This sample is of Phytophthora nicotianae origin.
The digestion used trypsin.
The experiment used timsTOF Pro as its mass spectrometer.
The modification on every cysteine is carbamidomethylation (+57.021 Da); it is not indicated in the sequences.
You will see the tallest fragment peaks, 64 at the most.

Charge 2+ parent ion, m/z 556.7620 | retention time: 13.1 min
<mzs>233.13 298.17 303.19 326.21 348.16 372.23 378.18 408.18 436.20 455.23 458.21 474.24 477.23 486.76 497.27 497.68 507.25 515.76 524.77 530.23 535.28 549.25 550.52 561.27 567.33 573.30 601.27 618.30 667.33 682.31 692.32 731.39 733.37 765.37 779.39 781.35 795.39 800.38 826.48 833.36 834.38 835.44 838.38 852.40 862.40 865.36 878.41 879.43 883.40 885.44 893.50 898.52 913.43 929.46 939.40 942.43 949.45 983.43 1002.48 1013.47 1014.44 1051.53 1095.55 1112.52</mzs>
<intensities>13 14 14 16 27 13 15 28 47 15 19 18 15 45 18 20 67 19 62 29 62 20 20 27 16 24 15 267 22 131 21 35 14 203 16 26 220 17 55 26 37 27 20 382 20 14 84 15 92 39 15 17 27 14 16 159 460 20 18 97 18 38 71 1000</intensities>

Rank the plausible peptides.
1. YPSFGSGNAGR, probability 0.99

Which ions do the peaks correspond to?
| m/z | ion |
|---|---|
| 233.13 | a2 |
| 348.16 | b3 |
| 474.24 | y5 |
| 561.27 | y6 |
| 601.27 | y7-NH3 |
| 618.30 | y7 |
| 765.37 | y8 |
| 852.40 | y9 |
| 949.45 | y10 |
| 1112.52 | parent |

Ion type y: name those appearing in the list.
y5, y6, y7, y8, y9 and y10.

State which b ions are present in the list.
b3.

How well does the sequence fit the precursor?
m/z calculated: 556.7596. Resulting error: +4.3 ppm.